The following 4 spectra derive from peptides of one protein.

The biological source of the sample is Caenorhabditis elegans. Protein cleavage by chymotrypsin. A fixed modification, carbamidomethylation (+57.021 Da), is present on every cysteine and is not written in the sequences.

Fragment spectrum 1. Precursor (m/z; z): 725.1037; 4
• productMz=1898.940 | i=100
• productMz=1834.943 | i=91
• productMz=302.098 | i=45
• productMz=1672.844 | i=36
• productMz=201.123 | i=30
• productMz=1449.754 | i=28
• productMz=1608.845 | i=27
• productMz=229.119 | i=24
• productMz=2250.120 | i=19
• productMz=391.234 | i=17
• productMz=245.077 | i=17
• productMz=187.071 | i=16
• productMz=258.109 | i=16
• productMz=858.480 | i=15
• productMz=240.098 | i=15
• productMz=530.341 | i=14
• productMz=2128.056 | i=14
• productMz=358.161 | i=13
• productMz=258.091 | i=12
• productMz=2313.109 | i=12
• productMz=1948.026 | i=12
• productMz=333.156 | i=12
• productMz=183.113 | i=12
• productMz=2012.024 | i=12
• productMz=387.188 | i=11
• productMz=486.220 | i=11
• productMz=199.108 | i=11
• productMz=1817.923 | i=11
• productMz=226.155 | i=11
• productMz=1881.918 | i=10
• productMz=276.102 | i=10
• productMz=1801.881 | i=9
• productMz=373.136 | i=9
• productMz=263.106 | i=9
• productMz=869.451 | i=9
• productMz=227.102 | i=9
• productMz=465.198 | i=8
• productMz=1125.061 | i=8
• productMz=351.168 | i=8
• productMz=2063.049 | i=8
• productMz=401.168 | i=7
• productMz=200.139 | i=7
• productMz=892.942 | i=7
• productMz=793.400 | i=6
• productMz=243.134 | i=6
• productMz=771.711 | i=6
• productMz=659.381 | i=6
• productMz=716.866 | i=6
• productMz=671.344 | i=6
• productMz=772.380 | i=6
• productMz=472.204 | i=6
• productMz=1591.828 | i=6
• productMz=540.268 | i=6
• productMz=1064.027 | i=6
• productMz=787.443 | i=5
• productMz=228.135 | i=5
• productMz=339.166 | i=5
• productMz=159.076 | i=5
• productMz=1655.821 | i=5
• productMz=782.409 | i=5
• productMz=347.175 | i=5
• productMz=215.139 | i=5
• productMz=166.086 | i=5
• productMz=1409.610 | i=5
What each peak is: 1898.94 is y16 | 1834.94 is y16-CH4SO | 302.10 is internal-GED | 1672.84 is y14 | 201.12 is a2 | 1608.85 is y14-CH4SO | 229.12 is b2 | 858.48 is y7 | 530.34 is y4 | 358.16 is b3 | 2313.11 is y20 | 1948.03 is y17-CH4SO | 2012.02 is y17 | 486.22 is b4 | 1881.92 is y16-NH3 | 1801.88 is y15 | 373.14 is internal-DEQ | 2063.05 is y18-CH4SO | 401.17 is internal-VGED | 892.94 is y15-NH3++ | 771.71 is y20+++ | 659.38 is y5 | 671.34 is y17+++ | 472.20 is internal-DEQV | 1064.03 is y18++ | 787.44 is y6 | 228.14 is y2-H2O | 1655.82 is y14-NH3
Possible identities:
1. LDEQVGEDLPEPVRAEM(+15.99)DAQEKRVQ, 0.99

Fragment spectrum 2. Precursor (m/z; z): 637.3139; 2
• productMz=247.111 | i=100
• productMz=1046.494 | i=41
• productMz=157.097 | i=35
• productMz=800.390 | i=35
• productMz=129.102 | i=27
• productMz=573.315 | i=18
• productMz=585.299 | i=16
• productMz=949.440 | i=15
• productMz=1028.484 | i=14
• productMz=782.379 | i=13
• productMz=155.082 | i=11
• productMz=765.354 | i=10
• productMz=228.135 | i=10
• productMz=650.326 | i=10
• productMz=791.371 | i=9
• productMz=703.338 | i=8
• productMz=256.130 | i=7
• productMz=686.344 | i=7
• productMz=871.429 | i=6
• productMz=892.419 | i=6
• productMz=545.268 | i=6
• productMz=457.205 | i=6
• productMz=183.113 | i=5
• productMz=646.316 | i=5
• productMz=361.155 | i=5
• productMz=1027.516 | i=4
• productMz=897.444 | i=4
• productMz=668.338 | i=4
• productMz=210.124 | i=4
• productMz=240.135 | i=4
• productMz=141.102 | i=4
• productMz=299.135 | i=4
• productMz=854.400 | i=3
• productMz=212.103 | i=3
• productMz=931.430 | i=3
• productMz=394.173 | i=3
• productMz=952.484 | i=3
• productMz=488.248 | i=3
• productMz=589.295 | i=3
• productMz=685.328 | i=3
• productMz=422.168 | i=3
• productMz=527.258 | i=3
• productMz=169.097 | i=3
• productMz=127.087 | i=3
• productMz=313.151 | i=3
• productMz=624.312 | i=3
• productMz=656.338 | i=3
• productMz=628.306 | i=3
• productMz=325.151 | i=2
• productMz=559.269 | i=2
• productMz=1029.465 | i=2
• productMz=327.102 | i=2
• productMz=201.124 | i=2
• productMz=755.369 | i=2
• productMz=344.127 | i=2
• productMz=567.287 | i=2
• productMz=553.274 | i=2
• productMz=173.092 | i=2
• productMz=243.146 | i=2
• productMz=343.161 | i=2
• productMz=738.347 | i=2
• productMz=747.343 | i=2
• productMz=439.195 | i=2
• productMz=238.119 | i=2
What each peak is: 247.11 is y2 | 1046.49 is y10 | 157.10 is b2 | 129.10 is a2 | 585.30 is internal-PGTSNK | 949.44 is y9 | 1028.48 is y10-H2O | 155.08 is internal-PG | 228.14 is b3 | 791.37 is y7 | 256.13 is internal-PGT | 892.42 is y8 | 457.21 is internal-PGTSN | 361.16 is y3 | 1027.52 is b11 | 210.12 is b3-H2O | 141.10 is internal-AP-CO | 212.10 is internal-NP | 931.43 is y9-H2O | 169.10 is internal-AP | 127.09 is internal-PG-CO | 313.15 is internal-TNP | 628.31 is p-H2O++ | 559.27 is y11++ | 1029.47 is y10-NH3 | 344.13 is y3-NH3 | 243.15 is internal-NK | 343.16 is internal-PGTS | 238.12 is internal-PGT-H2O
Possible identities:
1. GVAPGTSNKTNPM, 0.99

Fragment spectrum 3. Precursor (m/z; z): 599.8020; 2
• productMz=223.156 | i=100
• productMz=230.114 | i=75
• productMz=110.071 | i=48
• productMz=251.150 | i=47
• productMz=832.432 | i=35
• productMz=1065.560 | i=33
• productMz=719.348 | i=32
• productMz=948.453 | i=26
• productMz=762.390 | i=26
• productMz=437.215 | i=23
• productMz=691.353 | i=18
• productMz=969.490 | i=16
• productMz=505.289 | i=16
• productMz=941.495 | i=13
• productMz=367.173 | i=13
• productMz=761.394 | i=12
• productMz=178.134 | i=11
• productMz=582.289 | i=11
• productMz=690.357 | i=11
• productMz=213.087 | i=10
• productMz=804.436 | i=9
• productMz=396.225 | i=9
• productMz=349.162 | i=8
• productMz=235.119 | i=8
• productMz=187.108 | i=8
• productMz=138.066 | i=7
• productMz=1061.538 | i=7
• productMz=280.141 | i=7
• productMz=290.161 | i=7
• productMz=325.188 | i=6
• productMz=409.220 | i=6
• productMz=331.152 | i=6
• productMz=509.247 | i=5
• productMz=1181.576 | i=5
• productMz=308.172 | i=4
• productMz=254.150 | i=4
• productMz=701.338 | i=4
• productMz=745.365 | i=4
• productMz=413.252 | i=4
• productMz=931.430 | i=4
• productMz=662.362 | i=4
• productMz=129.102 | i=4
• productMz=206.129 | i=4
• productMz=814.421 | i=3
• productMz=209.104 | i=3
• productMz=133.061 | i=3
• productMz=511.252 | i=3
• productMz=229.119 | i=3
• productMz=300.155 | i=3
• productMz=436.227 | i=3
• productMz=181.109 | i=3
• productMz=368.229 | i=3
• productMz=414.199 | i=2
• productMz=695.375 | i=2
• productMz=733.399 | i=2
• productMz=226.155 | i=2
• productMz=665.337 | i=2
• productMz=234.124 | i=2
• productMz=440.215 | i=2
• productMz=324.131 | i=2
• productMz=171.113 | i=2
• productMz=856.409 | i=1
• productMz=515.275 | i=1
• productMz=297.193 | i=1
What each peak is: 223.16 is a2 | 230.11 is y2 | 110.07 is imm. H | 251.15 is b2 | 832.43 is b9 | 948.45 is y10 | 762.39 is y8 | 437.22 is b4 | 969.49 is b10 | 941.50 is a10 | 367.17 is y3 | 761.39 is b8 | 690.36 is b7 | 213.09 is y2-NH3 | 804.44 is a9 | 396.23 is internal-PGVAA | 349.16 is y3-H2O | 235.12 is internal-HP | 1061.54 is y11 | 280.14 is internal-AAH | 290.16 is b3-H2O | 325.19 is internal-PGVA | 409.22 is a4 | 509.25 is y5 | 308.17 is b3 | 254.15 is internal-PGV | 745.37 is y8-NH3 | 931.43 is y10-NH3 | 662.36 is a7 | 814.42 is b9-H2O | 209.10 is internal-AH | 133.06 is y1 | 300.16 is internal-IGE | 181.11 is internal-AH-CO | 733.40 is a8 | 665.34 is y7 | 171.11 is internal-IG
Possible identities:
1. HIGEPGVAAHPN, 0.99

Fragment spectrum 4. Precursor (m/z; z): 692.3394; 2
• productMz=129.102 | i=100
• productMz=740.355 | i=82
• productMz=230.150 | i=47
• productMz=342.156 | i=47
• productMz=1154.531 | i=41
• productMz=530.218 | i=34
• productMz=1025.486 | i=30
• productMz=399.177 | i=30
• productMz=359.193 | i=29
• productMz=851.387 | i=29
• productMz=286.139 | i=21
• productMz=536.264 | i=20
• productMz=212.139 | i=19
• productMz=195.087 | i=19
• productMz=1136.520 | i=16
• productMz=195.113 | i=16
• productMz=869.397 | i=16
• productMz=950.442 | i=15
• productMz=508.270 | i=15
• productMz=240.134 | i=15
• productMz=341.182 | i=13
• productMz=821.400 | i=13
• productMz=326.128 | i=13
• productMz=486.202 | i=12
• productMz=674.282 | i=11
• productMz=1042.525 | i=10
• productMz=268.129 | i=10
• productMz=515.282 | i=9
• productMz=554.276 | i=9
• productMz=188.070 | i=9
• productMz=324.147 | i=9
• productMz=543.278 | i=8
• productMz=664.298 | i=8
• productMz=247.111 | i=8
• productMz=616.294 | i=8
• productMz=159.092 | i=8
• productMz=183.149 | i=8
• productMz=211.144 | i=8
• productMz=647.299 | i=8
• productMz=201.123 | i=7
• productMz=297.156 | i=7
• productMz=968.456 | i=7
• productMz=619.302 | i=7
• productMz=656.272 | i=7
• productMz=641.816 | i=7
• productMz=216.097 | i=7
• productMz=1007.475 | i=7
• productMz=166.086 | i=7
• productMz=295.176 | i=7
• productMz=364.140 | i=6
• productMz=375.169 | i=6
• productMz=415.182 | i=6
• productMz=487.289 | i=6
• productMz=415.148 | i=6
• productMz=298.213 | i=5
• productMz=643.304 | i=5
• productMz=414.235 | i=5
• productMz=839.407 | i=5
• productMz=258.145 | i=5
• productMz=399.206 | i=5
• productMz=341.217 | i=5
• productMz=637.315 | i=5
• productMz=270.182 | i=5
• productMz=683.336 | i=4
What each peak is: 740.36 is y6 | 230.15 is b2 | 342.16 is y2 | 1154.53 is y10 | 530.22 is y4 | 1025.49 is y9 | 399.18 is y3 | 359.19 is b3 | 851.39 is y7-H2O | 286.14 is internal-EGV | 536.26 is internal-PIMGH | 212.14 is b2-H2O | 195.09 is internal-GH | 1136.52 is y10-H2O | 869.40 is y7 | 240.13 is internal-KE-H2O | 341.18 is b3-H2O | 326.13 is internal-MGH | 1042.53 is b10 | 268.13 is internal-EGV-H2O | 515.28 is b5 | 324.15 is y2-H2O | 159.09 is imm. W | 183.15 is internal-PI-CO | 211.14 is internal-PI | 641.82 is y11++ | 1007.48 is y9-H2O | 415.18 is internal-EGVE | 487.29 is a5 | 643.30 is y5 | 414.24 is internal-KEGV | 258.15 is internal-KE | 399.21 is internal-PIMG | 683.34 is p-H2O++
Possible identities:
1. TKEGVEPIMGHW, 0.99

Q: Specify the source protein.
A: Phosphoenolpyruvate carboxykinase [GTP] (pck-2, O02286).

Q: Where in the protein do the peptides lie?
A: TKEGVEPIMGHW (136-147), GVAPGTSNKTNPM (365-377), HIGEPGVAAHPN (424-435), LDEQVGEDLPEPVRAEMDAQEKRVQ (628-652).

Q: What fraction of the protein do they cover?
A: 62 of 654 residues; coverage 9%.